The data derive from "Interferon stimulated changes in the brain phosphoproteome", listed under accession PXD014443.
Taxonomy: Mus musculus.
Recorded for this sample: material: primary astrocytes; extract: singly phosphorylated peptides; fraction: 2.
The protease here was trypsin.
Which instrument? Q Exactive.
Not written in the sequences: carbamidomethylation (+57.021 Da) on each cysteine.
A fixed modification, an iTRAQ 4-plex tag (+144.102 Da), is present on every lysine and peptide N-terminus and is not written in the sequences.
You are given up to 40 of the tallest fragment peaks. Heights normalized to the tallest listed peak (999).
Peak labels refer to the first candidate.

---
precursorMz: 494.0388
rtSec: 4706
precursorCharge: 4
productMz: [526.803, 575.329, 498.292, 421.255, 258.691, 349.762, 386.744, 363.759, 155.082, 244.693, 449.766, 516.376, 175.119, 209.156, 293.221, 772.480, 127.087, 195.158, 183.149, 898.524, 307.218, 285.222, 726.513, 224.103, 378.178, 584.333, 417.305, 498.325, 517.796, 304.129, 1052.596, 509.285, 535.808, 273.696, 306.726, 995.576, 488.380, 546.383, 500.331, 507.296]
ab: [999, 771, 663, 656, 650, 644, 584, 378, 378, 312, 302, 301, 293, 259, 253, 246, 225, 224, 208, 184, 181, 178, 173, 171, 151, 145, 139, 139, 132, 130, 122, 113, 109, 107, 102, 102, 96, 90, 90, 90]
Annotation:
526.803  y9-H3PO4 2+
575.329  y10-H3PO4 2+
498.292  y8-H3PO4 2+
421.255  y6-H3PO4 2+
258.691  b2 2+
386.744  y5 2+
363.759  b4 2+
155.082  PG internal
449.766  y7-H3PO4 2+
516.376  b2
175.119  y1
209.156  b1 2+
772.480  y5
127.087  PG-CO internal
898.524  y7-H3PO4
307.218  b3 2+
726.513  b4
417.305  b1
1052.596  y9-H3PO4
273.696  y3 2+
995.576  y8-H3PO4
488.380  a2
546.383  y3
Top hit: KVPLPGPGS[Phospho]PEVKR
ID confidence: secure
Alternative assignments: none
Mods: phosphorylation on S9 | Molecular formula: C78[13C]9H150N22[15N]3O24P | Explained intensity: 71% | Backbone bonds with an ion: 7 of 13 | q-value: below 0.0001 | Protein match: Caskin-1 (Caskin1, Q6P9K8) | Residues: 1251-1264 | Taxon: Mus musculus | Neutral mass: 1972.126 Da | Residues the ladder does not order: P5-S9, P10-E11, V12-K13